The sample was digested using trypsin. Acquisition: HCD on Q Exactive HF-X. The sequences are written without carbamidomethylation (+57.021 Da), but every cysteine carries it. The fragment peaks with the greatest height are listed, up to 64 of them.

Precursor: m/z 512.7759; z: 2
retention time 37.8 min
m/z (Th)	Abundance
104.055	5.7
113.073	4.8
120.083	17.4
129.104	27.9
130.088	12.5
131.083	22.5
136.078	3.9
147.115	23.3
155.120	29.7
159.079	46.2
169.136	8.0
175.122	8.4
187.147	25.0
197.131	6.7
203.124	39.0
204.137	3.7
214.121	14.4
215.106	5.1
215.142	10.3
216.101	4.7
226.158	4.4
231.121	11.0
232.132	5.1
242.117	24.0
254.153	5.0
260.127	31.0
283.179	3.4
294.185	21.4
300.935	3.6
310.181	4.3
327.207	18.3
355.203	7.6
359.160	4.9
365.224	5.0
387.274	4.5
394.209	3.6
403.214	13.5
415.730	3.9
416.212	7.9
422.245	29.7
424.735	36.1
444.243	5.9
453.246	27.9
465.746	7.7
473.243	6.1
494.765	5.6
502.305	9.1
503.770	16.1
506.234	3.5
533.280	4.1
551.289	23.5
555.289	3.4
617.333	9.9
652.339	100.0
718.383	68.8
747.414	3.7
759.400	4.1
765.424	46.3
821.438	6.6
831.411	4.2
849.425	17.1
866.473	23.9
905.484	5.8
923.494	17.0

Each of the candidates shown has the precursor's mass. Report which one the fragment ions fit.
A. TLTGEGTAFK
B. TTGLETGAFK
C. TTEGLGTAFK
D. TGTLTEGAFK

It's D: TGTLTEGAFK. b and y ions matched in the spectrum: 6 for A, 8 for B, 4 for C and 11 for D.

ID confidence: 99%
Interpreted peaks: 120.083 = imm F, 129.104 = y1-H2O, 130.088 = y1-NH3, 131.083 = a2, 147.115 = y1, 159.079 = b2, 187.147 = int TL-CO, 197.131 = int TL-H2O, 215.142 = int TL, 232.132 = a3, 242.117 = b3-H2O, 260.127 = b3, 294.185 = y2, 355.203 = b4-H2O, 359.160 = int TEGA, 365.224 = y3, 422.245 = y4, 424.735 = y8-H2O^2, 453.246 = y9-H2O^2, 503.770 = precursor-H2O^2, 533.280 = y5-H2O, 551.289 = y5, 652.339 = y6, 747.414 = y7-H2O, 765.424 = y7, 866.473 = y8, 905.484 = y9-H2O, 923.494 = y9